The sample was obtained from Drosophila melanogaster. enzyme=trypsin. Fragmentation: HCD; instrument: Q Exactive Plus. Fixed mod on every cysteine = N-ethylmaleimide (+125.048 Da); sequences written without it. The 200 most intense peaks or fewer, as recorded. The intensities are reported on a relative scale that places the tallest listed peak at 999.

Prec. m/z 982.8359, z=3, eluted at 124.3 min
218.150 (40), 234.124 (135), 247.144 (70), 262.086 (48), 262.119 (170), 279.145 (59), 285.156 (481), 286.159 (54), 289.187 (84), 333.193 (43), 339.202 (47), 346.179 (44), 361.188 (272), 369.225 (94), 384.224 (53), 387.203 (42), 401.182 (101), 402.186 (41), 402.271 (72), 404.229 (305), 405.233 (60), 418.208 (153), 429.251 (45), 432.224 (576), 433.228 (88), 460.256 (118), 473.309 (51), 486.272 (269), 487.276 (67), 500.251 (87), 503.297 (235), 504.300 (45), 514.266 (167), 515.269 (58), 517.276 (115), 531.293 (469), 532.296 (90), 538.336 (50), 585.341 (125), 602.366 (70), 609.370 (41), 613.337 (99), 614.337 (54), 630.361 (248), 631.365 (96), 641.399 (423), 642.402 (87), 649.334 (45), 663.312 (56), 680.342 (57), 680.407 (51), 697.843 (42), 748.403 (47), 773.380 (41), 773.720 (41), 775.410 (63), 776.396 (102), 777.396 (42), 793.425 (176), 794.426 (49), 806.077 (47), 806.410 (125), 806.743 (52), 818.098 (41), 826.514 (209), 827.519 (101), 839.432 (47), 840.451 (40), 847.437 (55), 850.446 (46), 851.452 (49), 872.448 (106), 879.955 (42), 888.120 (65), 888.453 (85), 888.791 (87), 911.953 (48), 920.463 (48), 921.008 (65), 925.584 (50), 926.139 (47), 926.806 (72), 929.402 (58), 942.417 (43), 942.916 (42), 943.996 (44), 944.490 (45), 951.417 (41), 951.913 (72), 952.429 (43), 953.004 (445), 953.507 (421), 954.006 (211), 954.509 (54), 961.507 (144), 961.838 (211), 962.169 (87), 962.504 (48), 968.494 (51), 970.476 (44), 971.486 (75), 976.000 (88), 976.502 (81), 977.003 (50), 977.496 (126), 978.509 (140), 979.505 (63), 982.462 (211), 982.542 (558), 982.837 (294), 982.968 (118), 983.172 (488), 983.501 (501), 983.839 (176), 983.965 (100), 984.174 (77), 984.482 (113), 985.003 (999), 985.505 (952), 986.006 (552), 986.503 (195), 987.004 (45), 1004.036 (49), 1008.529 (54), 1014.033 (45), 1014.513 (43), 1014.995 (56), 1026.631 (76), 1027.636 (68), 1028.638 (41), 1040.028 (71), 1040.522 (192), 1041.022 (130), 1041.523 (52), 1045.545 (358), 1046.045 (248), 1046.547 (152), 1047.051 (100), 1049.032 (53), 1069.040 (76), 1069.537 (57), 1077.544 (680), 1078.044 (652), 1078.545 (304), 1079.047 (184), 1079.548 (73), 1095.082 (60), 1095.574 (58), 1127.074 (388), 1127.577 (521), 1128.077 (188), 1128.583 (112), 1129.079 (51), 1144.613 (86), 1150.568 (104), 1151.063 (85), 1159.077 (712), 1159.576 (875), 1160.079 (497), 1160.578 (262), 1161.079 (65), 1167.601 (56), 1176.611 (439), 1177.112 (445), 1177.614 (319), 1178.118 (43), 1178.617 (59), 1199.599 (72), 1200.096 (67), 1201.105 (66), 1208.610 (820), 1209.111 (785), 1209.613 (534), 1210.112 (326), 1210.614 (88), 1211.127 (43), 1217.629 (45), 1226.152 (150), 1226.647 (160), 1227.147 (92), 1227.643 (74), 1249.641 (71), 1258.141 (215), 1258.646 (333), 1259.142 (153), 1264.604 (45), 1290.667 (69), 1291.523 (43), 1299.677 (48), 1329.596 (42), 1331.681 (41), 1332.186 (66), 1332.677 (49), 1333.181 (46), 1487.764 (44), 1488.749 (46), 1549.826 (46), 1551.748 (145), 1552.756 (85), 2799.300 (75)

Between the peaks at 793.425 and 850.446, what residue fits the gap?
The gap comes to 57.021. The residue that fits is glycine (G), residue mass 57.021.

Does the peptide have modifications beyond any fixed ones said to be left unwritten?
Yes, list oxidation on M16 and oxidation on M18.

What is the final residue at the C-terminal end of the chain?
Lysine [K].

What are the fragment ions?
  218.15 y2 +AK
  289.19 y3 +A
  402.27 y4 +I
  473.31 y5 +A
  641.40 y7 +PA
  826.51 y9 +GK
  925.58 y10 +V
  1026.63 y11 +T
  775.41 y16++
  872.45 y18++ +GH
  985.00 y20++ +PQ
  1049.03 y21++ +Q
  1077.54 y22++ +G
  1159.08 y23++ +Y
  1208.61 y24++ +V
  1258.14 y25++ +V
  1331.68 y26++ +F
  888.12 y26+++
  926.14 y27+++ +N
  285.16 b3 +GIN
  432.22 b4 +F
  531.29 b5 +V
  630.36 b6 +V
  793.43 b7 +Y
  850.45 b8 +G
  978.51 b9 +Q
  840.45 y18-CH4SO++
  953.00 y20-CH4SO++
  976.00 y20-H2O++
  1040.03 y21-H2O++
  1040.52 y21-NH3++
  1045.55 y22-CH4SO++
  1069.04 y22-NH3++
  1127.07 y23-CH4SO++
  1150.57 y23-NH3++
  1176.61 y24-CH4SO++
  1199.60 y24-H2O++
  1226.15 y25-CH4SO++
  1249.64 y25-NH3++
  1299.68 y26-CH4SO++
  514.27 b5-NH3
  613.34 b6-NH3
  776.40 b7-NH3
  952.43 b18-NH3++
  1264.60 b25-NH3++
  404.23 a4
  503.30 a5
  602.37 a6
  961.51 precursor-CH4SO+++
  982.84 precursor+++
  234.12 int. NF-CO
  247.14 int. FV
  262.12 int. NF
  361.19 int. NFV
  460.26 int. NFVV
  286.16 b3 M+1
  405.23 a4 M+1
  433.23 b4 M+1
  504.30 a5 M+1
  515.27 b5-NH3 M+1
  532.30 b5 M+1
  614.34 b6-NH3 M+1
  631.37 b6 M+1
  642.40 y7 M+1
  777.40 b7-NH3 M+1
  794.43 b7 M+1
  827.52 y9 M+1
  851.45 b8 M+1
  888.45 y26+++ M+1
  888.79 y26+++ M+2
  953.51 y20-CH4SO++ M+1
  954.01 y20-CH4SO++ M+2
  954.51 y20-CH4SO++ M+3
  961.84 precursor-CH4SO+++ M+1
  962.17 precursor-CH4SO+++ M+2
  962.50 precursor-CH4SO+++ M+3
  976.50 y20-H2O++ M+1
  977.00 y20-H2O++ M+2
  979.51 b9 M+1
  983.17 precursor+++ M+1
  983.50 precursor+++ M+2
  983.84 precursor+++ M+3
  985.51 y20++ M+1
  986.01 y20++ M+2
  986.50 y20++ M+3
  1027.64 y11 M+1
  1028.64 y11 M+2
  1041.02 y21-NH3++ M+1
  1041.52 y21-NH3++ M+2
  1046.05 y22-CH4SO++ M+1
  1046.55 y22-CH4SO++ M+2
  1047.05 y22-CH4SO++ M+3
  1069.54 y22-NH3++ M+1
  1078.04 y22++ M+1
  1078.55 y22++ M+2
  1079.05 y22++ M+3
  1127.58 y23-CH4SO++ M+1
  1128.08 y23-CH4SO++ M+2
  1128.58 y23-CH4SO++ M+3
  1151.06 y23-NH3++ M+1
  1159.58 y23++ M+1
  1160.08 y23++ M+2
  1160.58 y23++ M+3
  1177.11 y24-CH4SO++ M+1
  1177.61 y24-CH4SO++ M+2
  1178.12 y24-CH4SO++ M+3
  1200.10 y24-H2O++ M+1
  1209.11 y24++ M+1
  1209.61 y24++ M+2
  1210.11 y24++ M+3
  1226.65 y25-CH4SO++ M+1
  1227.15 y25-CH4SO++ M+2
  1227.64 y25-CH4SO++ M+3
  1258.65 y25++ M+1
  1259.14 y25++ M+2
  1332.19 y26++ M+1
  1332.68 y26++ M+2
  1333.18 y26++ M+3

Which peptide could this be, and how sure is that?
GINFVVYGQPQGHSAM[Oxidation]AM[Oxidation]TVGKPAAIAAK
Confidence in the match: firm, 99%
Other possibilities: -